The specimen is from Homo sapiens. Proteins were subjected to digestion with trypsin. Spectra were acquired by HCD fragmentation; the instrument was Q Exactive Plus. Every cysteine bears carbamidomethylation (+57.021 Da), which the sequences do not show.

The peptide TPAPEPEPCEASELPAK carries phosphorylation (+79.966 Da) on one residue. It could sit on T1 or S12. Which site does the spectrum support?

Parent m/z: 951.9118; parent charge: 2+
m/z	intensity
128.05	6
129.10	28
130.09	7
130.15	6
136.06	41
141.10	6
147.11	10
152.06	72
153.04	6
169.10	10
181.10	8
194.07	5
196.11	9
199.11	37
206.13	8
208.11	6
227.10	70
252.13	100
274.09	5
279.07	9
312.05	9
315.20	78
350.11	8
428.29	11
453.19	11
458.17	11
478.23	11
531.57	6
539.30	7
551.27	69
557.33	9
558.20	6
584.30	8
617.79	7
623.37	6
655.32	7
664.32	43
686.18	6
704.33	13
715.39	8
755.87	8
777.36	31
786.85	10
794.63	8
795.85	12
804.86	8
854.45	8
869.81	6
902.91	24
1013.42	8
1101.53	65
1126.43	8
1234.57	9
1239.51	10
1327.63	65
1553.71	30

A fit to y10²⁺ at 551.27, y10 at 1101.53 and y12 at 1327.63 is obtained with T1 and not with S12. With the modification at T1, the peptide reads T(+79.97)PAPEPEPCEASELPAK.

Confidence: 99%
Interpreted peaks:
  129.10 y1-H2O
  130.09 y1-NH3
  141.10 int(PA-CO)
  147.11 y1
  169.10 int(PA)
  181.10 b2-H3PO4
  199.11 int(PE-CO)
  227.10 int(PE)
  252.13 b3-H3PO4
  279.07 b2
  315.20 y3
  350.11 b3
  428.29 y4
  453.19 int(PEPE)
  458.17 int(PCEA)
  478.23 b5-H3PO4
  551.27 y10²⁺
  557.33 y5
  558.20 b5-H2O
  664.32 y12²⁺
  704.33 b7-H3PO4
  715.39 y7
  777.36 y14²⁺
  902.91 prec-H3PO4²⁺
  1101.53 y10
  1327.63 y12
  1553.71 y14